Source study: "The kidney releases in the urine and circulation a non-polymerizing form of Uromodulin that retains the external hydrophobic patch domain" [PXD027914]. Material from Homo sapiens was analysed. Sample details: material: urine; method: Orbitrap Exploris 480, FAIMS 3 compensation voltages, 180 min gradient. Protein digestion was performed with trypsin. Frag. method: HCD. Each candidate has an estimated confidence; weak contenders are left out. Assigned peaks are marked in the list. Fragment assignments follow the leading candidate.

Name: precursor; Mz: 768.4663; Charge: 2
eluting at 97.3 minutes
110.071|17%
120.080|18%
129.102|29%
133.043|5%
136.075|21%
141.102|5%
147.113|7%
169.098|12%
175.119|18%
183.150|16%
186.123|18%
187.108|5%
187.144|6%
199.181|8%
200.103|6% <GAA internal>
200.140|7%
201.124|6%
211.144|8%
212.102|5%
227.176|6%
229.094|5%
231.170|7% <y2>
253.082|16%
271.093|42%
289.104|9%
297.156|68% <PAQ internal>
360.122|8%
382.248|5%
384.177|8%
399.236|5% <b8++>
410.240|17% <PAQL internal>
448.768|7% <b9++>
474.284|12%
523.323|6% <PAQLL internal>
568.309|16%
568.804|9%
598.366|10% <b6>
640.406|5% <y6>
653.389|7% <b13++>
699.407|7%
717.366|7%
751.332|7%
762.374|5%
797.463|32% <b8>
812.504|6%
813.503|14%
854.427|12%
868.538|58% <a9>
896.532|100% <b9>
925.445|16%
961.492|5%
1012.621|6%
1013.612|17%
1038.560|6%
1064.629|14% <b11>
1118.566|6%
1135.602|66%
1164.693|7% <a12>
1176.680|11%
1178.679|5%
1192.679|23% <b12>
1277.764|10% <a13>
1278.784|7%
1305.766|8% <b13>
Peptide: RLTVGAAQVPAQLLV
Confidence: 0.75